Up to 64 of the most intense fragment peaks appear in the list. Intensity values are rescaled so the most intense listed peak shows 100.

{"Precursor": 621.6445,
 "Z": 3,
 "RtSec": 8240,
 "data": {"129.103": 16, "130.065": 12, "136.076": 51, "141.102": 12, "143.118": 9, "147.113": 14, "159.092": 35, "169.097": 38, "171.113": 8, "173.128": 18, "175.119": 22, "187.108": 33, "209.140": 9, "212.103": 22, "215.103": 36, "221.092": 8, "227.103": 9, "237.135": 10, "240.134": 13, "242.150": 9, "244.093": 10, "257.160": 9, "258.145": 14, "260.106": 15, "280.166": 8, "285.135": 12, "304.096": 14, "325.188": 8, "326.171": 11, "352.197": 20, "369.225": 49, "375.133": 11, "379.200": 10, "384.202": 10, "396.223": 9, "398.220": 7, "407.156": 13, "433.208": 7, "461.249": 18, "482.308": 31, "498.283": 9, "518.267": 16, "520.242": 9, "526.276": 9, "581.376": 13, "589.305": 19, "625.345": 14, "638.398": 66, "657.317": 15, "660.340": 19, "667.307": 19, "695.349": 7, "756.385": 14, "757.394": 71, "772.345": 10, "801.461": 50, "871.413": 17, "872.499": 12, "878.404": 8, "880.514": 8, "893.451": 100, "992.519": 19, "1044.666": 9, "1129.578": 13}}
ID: VDMGALFHVPTSFWQK (good, 90%)
PTMs: none | Theoretical neutral mass: 1861.9185 Da | Precursor mass error: -3.7 ppm | Share of listed intensity explained: 33% | Taxon: Dicentrarchus labrax | Measured neutral mass: 1861.912 Da | Residues the ladder does not order: V1-D2, M3-F7, P10-T11, S12-F13, W14-Q15
Peak identities: 129.103 is y1-H2O; 147.113 is y1; 159.092 is imm. W; 187.108 is a2; 215.103 is b2; 242.150 is internal-GAL; 257.160 is y2-H2O; 258.145 is y2-NH3; 260.106 is internal-MGA; 304.096 is internal-DMG; 375.133 is internal-DMGA; 384.202 is internal-FHV; 398.220 is internal-LFH; 433.208 is internal-PTSF; 461.249 is y3; 695.349 is y5; 871.413 is b8; 893.451 is y7; 992.519 is y8; 1129.578 is y9
Another precursor seems to contribute: LGLPEVTLGLLPAAGGTQR (3+), giving 171.113 is b2; 175.119 is y1; 518.267 is y5; 589.305 is y6; 660.340 is y7; 757.394 is y8; 880.514 is b9

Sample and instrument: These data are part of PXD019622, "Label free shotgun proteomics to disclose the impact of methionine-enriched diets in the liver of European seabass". Taxon: Dicentrarchus labrax. Recorded for this sample: material: liver; time: 85 days of feeding. Enzymatic digestion was performed using trypsin. Measured on Q Exactive.